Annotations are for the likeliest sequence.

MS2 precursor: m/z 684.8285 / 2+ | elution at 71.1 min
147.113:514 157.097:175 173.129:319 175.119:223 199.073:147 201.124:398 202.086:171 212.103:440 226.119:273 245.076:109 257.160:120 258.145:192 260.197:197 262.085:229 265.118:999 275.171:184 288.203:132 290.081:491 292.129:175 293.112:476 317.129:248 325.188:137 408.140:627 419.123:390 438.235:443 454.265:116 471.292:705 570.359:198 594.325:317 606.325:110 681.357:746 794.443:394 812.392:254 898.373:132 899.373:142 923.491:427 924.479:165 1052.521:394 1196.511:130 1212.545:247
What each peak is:
y(1)+ 147.113
b(2)+ 157.097
y(2)-H2O+ 257.160
y(2)-NH3+ 258.145
y(2)+ 275.171
b(3)+ 317.129
C[+57.0215]EE internal 419.123
y(3)+ 438.235
y(5)+ 594.325
y(6)+ 681.357
y(7)+ 794.443
y(8)+ 923.491
y(9)+ 1052.521
y(10)+ 1212.545
Candidate: GVC[+57.0215]EEISGVYQK - 0.99
PTMs: carbamidomethylation on C3 | Formula: C58H93N15O21S | Calculated monoisotopic mass: 1367.6391 Da | Error: +2.4 ppm | Intensity explained: 39% | Backbone bonds with an ion: 9 of 11 | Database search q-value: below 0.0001 | Species: Rattus norvegicus | Residues the ladder does not order: G1-V2, G8-V9

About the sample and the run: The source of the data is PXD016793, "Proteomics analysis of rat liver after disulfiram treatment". Species: Rattus norvegicus. The peptides come from proteins digested with trypsin. MS/MS on Q Exactive, fragmentation by HCD.